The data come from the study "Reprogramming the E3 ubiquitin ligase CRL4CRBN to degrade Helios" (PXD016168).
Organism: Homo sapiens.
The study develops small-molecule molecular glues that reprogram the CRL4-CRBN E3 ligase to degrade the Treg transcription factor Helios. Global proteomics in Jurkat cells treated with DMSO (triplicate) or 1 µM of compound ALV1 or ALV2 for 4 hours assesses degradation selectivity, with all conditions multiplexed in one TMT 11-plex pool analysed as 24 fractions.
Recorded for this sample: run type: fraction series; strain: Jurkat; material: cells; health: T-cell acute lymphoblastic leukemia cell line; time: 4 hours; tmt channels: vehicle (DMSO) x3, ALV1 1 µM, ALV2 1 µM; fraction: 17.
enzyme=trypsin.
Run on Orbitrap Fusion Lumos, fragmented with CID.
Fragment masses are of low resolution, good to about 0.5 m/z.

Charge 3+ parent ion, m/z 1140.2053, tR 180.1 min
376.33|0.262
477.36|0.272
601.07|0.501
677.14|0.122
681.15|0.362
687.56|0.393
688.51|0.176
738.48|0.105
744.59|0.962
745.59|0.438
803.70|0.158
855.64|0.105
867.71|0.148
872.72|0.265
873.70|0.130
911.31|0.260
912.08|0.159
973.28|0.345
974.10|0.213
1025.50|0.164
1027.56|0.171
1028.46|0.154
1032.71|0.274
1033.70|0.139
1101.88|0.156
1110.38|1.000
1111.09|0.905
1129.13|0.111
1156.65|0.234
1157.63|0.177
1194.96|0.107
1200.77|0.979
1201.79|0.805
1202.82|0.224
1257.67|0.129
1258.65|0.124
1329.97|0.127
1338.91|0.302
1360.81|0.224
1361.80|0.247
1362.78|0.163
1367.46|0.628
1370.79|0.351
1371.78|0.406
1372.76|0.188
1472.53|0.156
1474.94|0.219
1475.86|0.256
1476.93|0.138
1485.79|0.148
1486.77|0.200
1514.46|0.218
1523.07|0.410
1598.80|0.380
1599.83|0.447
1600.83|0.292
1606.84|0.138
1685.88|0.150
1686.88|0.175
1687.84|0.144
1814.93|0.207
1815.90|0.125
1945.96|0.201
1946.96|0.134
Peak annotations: {"y1+": 376.33, "y4+": 687.56, "y5+": 744.59, "y6+": 872.72, "y7+": 1032.71, "y9+": 1200.77, "y9++": 601.07, "y10+": 1360.81, "y10++": 681.15, "y11+": 1474.94, "y12++": 803.70, "y13++": 867.71, "y14++": 911.31, "b7+": 1027.56, "b8+": 1156.65, "b9+": 1257.67, "b10+": 1370.79, "b11+": 1485.79, "b12+": 1598.80, "b13+": 1685.88, "b15++": 973.28, "b17++": 1110.38, "y6-NH3+": 855.64, "b2+ or y2+": 477.36, "y4+ M+1": 688.51, "y5+ M+1": 745.59, "y6+ M+1": 873.70, "y7+ M+1": 1033.70, "b8+ M+1": 1157.63, "y9+ M+1": 1201.79, "b9+ M+1": 1258.65, "b12+ M+1": 1599.83, "b13+ M+1": 1686.88}
Possible sequences:
1) [+229.1629]-C[+57.0215]SFSANMETLDLSQMNC[+57.0215]PAC[+57.0215]QGPLTK[+229.1629] (0.99)
Modified residues: a TMT 6/10/11-plex tag on the N-terminus, carbamidomethylation on C1, carbamidomethylation on C17, carbamidomethylation on C20 and a TMT 6/10/11-plex tag on K26; Elemental formula: C136[13C]8H234N36[15N]2O47S5; Precursor mass error: +1.2 ppm; Intensity explained: 61%; Bond coverage: 16 of 25; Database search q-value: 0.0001; Source protein: Probable proline--tRNA ligase, mitochondrial (PARS2, Q7L3T8); Residues: 276-301; Stretches of unproven order: C1-M7, P18-A19, P23-T25